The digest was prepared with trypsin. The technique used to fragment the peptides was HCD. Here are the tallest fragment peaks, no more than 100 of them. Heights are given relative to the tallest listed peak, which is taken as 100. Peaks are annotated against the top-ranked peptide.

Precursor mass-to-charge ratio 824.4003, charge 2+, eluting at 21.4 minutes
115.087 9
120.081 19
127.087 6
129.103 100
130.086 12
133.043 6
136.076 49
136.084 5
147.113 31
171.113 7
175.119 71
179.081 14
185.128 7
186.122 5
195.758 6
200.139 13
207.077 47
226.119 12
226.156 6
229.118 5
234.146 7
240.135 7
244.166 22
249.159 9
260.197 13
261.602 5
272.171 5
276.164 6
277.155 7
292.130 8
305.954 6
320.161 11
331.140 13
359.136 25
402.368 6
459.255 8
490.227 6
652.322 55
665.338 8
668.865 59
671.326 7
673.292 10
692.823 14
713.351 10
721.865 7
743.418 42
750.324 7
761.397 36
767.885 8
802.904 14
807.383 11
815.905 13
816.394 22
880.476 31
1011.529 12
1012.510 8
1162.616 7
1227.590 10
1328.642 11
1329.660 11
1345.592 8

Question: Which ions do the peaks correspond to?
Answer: y1-H2O at 129.103 | Imm-Y at 136.076 | b1 at 207.077 | y8 at 743.418 | y9 at 880.476 | y1 at 147.113 | a1 at 179.081 | internal PGA at 226.119 | y1-NH3 at 130.086 | b2 at 320.161 | y13 at 1328.642 | y12 at 1227.590 | y5 at 459.255 | y2 at 234.146 | b4-H2O at 490.227

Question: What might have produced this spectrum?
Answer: (+43.01)-YLTSEMHGARPGASK
Probability correct: 99%
Runners-up: none found

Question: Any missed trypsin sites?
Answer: Zero missed sites.

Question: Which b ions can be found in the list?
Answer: b1 and b2.

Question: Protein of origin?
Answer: von Willebrand factor (VWF, P04275), residues 1780 to 1794.

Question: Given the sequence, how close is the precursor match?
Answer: A theoretical m/z of 824.3990 puts the error at +1.6 ppm.